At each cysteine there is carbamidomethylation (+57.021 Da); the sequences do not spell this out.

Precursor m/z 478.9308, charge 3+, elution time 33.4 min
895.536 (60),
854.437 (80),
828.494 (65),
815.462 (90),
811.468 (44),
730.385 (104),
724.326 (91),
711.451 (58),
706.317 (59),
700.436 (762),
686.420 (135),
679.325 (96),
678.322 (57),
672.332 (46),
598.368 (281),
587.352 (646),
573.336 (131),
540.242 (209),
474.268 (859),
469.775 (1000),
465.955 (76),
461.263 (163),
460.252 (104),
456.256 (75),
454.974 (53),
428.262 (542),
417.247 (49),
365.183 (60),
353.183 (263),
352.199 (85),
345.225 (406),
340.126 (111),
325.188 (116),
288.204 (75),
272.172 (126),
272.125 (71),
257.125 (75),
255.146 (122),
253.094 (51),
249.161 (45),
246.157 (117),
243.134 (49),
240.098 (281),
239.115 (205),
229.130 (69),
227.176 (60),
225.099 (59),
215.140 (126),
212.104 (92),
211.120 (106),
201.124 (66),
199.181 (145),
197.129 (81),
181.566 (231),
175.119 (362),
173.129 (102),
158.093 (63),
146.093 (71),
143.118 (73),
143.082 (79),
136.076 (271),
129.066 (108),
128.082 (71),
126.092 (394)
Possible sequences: {"SLSHDPSLK(+42.01)GVPR": "99%"}
PTMs: acetylation on K9 | Calculated mass: 1433.7627 Da | Precursor error: +5.5 ppm | Explained intensity: 24% | Bonds covered: 7 of 12 | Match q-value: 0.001 | Source protein: C-1-tetrahydrofolate synthase, mitochondrial (MIS1, P09440) | Protein's organism: Saccharomyces cerevisiae | Observed mass: 1433.771 Da | Residues whose order the peaks leave open: S1-L2, S3-D5, P6-S7, G10-V11
Peak identities: y1 at 175.119; y2 at 272.172; y4 at 428.262; y5 at 598.368; y6 at 711.451; y8 at 895.536; b2 at 201.124; b5 at 540.242; b7 at 724.326; y1-NH3 at 158.093; y2-NH3 at 255.146; b7-H2O at 706.317; a2 at 173.129; imm. K(ac)-NH3 at 126.092; imm. K(ac) at 143.118

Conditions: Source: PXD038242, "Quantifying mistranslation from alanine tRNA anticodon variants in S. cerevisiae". The sample is from Saccharomyces cerevisiae. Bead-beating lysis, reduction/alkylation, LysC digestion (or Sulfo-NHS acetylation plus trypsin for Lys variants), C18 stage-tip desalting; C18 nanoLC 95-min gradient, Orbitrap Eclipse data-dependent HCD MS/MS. Conditions of this sample: material: cells; medium: medium lacking leucine and uracil. The protein sample was treated with trypsin for digestion. Fragmentation: HCD; instrument: Orbitrap Eclipse.